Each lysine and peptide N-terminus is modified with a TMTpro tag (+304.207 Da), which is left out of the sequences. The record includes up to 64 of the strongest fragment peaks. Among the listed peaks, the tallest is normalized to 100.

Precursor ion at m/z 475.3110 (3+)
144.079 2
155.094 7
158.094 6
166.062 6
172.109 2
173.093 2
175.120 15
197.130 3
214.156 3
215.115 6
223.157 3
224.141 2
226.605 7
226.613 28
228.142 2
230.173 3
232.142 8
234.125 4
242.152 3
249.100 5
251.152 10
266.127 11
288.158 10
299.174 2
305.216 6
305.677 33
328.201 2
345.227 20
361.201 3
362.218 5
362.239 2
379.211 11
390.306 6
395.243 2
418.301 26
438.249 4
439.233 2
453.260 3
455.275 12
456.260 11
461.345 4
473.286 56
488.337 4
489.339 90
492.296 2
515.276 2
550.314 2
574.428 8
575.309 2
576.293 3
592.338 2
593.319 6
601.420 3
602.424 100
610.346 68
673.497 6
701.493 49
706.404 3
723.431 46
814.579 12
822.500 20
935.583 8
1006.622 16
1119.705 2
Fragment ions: y1 +R 175.120 | y2 +G 232.142 | y3 +L 345.227 | y4 +Q 473.286 | y5 +H 610.346 | y5^2+ 305.677 | y6 +L 723.431 | y6^2+ 362.218 | y7 +V 822.500 | y8 +L 935.583 | y9 +A 1006.622 | b1 +L 418.301 | b2 +A 489.339 | b3 +L 602.424 | b4 +V 701.493 | b5 +L 814.579 | y1-NH3 158.094 | y2-NH3 215.115 | y3-NH3 328.201 | y4-H2O 455.275 | y4-NH3 456.260 | y5-NH3 593.319 | y6-NH3 706.404 | a1 390.306 | a2 461.345 | a3 574.428 | a4 673.497 | internal QL-CO 214.156 | internal LH-CO 223.157 | internal QL 242.152 | internal LH 251.152 | internal HQ 266.127 | internal QLG 299.174 | internal LHQ 379.211 | internal LHQL 492.296 | whole tag 305.216
Best candidate: LALVLHQLGR
Probability correct: 99%
Molecular formula: C59[13C]7H115N17[15N]2O15 | Theoretical neutral mass: 1422.8996 Da | Intensity explained: 85% | Backbone bonds with an ion: 9 of 9 | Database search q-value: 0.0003 | Protein's organism: Mus musculus | Neutral mass: 1422.911 Da | Order taken from the database: none

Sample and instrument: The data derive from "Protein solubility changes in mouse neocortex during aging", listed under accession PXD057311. organism=Mus musculus. Neocortex tissue fractions run on short gels, in-gel trypsin digestion, TMT 18-plex labelling, pooling, basic pH reverse phase fractionation, nano C18 LC-MS/MS (90 min gradient) in data-dependent HCD mode on an Orbitrap. Experimental condition: run type: fraction series; material: neocortex; fraction: basic pH fraction 54. Digestion enzyme: trypsin. The fragmentation method was HCD, and the measurements were made on Orbitrap Exploris 480.